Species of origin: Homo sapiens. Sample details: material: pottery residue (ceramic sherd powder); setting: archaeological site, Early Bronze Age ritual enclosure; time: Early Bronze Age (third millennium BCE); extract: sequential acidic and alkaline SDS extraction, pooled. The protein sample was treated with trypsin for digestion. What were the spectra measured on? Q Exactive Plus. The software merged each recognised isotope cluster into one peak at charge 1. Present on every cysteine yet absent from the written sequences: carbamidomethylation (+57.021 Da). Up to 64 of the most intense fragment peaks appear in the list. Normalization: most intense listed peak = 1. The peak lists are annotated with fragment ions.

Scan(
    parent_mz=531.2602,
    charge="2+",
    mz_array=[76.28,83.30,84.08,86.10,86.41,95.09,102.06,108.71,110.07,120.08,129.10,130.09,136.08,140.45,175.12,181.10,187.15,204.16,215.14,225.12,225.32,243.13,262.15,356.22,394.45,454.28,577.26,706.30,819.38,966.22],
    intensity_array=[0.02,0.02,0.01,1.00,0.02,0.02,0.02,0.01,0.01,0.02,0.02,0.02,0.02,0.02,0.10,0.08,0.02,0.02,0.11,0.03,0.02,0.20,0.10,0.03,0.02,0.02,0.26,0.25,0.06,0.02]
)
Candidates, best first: no confident match
Precursor neutral mass: 1060.506 Da